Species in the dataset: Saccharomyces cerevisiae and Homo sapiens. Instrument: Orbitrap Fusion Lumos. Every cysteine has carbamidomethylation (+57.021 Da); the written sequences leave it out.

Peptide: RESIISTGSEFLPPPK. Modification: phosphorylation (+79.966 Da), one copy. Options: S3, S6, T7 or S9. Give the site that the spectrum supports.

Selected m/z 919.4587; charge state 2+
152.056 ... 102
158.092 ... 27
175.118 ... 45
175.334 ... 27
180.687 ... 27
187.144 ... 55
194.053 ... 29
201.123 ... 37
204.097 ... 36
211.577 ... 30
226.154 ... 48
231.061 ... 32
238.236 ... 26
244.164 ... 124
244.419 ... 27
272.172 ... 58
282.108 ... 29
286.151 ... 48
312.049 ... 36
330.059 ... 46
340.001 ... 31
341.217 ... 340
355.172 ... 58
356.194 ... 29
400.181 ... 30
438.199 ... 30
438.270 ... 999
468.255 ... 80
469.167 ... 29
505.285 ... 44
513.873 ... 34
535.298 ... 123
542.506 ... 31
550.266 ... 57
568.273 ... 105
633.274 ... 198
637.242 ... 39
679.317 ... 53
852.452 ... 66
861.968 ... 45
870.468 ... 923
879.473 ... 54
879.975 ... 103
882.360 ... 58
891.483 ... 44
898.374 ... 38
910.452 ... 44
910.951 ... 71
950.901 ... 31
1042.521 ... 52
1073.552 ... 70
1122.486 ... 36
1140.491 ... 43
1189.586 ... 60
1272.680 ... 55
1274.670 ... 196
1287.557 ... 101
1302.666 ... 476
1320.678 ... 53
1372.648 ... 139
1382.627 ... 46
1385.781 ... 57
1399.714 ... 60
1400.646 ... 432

A fit to b5 at 679.317 and y12 at 1272.680 is obtained with S3 and not with S6. The evidence from b5 at 679.317 and y12 at 1272.680 fits S3 and not T7. The signal assigned to b5 at 679.317 and y12 at 1272.680 is compatible with S3 and not with S9. Result: site S3, RES[Phospho]IISTGSEFLPPPK.

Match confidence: 99%
Identified fragments: int(IS) at 201.123, y2-H2O at 226.154, y2 at 244.164, b2 at 286.151, y3 at 341.217, b3-H3PO4 at 355.172, y4 at 438.270, b4-H3PO4 at 468.255, b5 at 679.317, p-H3PO4++ at 870.468, p-H2O++ at 910.452, p-NH3++ at 910.951, b10-H3PO4 at 1042.521, b10-H2O at 1122.486, b10 at 1140.491, b11-H3PO4 at 1189.586, y12 at 1272.680, b11 at 1287.557, b12-H3PO4 at 1302.666, a12 at 1372.648, b12-H2O at 1382.627, b13-H3PO4 at 1399.714, b12 at 1400.646